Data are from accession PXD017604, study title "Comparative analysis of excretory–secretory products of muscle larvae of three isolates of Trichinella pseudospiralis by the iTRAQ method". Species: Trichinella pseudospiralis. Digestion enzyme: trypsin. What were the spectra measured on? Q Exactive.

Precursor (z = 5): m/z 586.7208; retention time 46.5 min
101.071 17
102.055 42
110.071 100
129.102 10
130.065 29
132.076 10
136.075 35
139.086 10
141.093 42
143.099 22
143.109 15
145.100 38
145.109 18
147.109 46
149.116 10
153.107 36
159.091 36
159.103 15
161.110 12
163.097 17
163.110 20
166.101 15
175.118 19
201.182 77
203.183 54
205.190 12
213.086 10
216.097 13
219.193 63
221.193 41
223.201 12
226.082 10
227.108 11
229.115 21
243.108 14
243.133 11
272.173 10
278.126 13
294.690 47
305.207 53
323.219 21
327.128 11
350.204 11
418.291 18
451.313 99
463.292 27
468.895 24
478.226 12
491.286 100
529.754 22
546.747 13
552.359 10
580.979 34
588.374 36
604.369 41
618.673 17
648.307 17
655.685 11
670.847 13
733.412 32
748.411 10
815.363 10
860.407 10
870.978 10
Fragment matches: {"101.071": "imm. Q", "102.055": "imm. E", "110.071": "imm. H", "159.091": "imm. W", "294.690": "y2^2", "305.207": "cleaved tag", "350.204": "y3-H2O^2", "451.313": "y1", "463.292": "a1", "491.286": "b1", "580.979": "y9^3", "588.374": "y2", "604.369": "b2", "618.673": "y10^3", "733.412": "b3", "748.411": "int AEK[iTRAQ8plex]D"}
Peptide candidates:
#1 [iTRAQ8plex]-WLETNQLAEK[iTRAQ8plex]DEFEHK[iTRAQ8plex] (probable)
Mods: an iTRAQ 8-plex tag on the N-terminus, an iTRAQ 8-plex tag on K10 and an iTRAQ 8-plex tag on K16
Molecular formula: C111[13C]21H205N32[15N]3O39
Precursor error: -2.5 ppm
Intensity explained: 41%
Bonds covered: 7 of 15
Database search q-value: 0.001
Observed mass: 2928.568 Da
Order taken from the database: T4-Q6, A8-E14